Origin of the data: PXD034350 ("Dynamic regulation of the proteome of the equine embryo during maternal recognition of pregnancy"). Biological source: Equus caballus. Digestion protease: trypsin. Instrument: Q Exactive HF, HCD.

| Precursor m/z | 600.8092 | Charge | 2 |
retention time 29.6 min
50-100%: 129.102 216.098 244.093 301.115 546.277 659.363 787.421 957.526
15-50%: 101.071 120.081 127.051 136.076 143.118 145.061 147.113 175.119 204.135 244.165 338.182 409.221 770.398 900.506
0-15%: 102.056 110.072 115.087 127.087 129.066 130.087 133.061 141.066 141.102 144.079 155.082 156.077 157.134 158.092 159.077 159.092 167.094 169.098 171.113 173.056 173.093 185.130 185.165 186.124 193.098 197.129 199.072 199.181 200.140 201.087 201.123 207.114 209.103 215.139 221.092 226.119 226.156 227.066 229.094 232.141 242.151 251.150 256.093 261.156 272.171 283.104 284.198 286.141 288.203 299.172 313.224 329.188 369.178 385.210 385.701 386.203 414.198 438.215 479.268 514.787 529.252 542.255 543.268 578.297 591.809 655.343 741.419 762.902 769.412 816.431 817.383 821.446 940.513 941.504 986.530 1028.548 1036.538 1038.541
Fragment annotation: 101.071 imm(Q) | 110.072 imm(H) | 129.066 int AG | 136.076 imm(Y) | 143.118 int GL-CO | 145.061 a1 | 158.092 y1-NH3 | 171.113 int GL | 173.056 b1 | 175.119 y1 | 209.103 int HA | 216.098 a2 | 242.151 int LQ | 244.093 b2 | 251.150 int LH | 283.104 b3-H2O | 299.172 int GLQ | 301.115 b3 | 338.182 y2 | 385.701 y6-NH3^2+ | 386.203 a4 | 409.221 y3 | 414.198 b4 | 479.268 y8^2+ | 514.787 y9^2+ | 529.252 y4-NH3 | 542.255 b5 | 546.277 y4 | 591.809 parent-H2O^2+ | 655.343 b6 | 659.363 y5 | 770.398 y6-NH3 | 787.421 y6 | 900.506 y7 | 957.526 y8
Rank 1: (cam)-DAGLQLHAYR, 75%; D(cam)AGLQLHAYR, 10%
Too few site-determining ions to place the modification firmly.
From protein: Aspartate aminotransferase, mitochondrial (GOT2, P08907)
Residues: 142-151
Species: Equus caballus
Measured neutral mass: 1199.604 Da